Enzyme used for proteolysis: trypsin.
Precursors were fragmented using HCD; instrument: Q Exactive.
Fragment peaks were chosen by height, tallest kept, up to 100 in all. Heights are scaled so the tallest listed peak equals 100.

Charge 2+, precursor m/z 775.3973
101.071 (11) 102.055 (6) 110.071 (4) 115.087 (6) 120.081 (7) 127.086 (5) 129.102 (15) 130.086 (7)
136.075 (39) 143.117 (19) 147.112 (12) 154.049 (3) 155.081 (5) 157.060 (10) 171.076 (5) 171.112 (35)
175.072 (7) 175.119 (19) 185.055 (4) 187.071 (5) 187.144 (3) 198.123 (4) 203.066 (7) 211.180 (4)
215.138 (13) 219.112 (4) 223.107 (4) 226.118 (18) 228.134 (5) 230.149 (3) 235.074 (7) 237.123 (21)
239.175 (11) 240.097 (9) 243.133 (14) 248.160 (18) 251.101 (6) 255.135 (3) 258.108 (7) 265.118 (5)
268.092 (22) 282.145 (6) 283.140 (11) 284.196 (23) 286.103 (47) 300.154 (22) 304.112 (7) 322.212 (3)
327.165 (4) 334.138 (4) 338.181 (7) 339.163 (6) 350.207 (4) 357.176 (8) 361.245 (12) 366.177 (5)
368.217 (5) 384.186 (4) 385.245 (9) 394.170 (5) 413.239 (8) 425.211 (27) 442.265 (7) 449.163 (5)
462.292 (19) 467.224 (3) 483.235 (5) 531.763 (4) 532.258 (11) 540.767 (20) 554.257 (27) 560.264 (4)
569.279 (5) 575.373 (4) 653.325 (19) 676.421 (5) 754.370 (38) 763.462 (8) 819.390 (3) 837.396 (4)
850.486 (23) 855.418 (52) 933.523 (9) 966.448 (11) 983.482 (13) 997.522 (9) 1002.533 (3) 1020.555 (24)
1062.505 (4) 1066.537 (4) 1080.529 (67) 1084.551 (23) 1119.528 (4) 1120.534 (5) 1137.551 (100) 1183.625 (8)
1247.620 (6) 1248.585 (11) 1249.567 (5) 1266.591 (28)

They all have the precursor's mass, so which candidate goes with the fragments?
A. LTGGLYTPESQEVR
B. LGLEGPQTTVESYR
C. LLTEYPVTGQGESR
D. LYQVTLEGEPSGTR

Answer B: LGLEGPQTTVESYR. Totals of matched b and y ions: 3 for A, 16 for B, 1 for C and 1 for D.

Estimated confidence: very strong, 99%
Interpreted peaks:
101.07 imm. Q
102.06 imm. E
127.09 internal GP-CO
136.08 imm. Y
143.12 a2
155.08 internal GP
171.11 b2
175.12 y1
187.07 internal EG
198.12 internal PQ-CO
215.14 internal LE-CO
223.11 internal SY-CO
226.12 internal PQ
243.13 internal LE
251.10 internal SY
282.15 internal GLE-H2O
283.14 internal GPQ
284.20 b3
300.15 internal GLE
327.17 internal PQT
338.18 y2
357.18 internal GLEG
384.19 internal GPQT
385.25 a4
413.24 b4
425.21 y3
483.24 y8-H2O 2+
531.76 y9-H2O 2+
532.26 y9-NH3 2+
540.77 y9 2+
554.26 y4
569.28 y10 2+
653.33 y5
754.37 y6
855.42 y7
966.45 y8-NH3
983.48 y8
1080.53 y9
1120.53 y10-NH3
1137.55 y10
1248.59 y11-H2O
1249.57 y11-NH3
1266.59 y11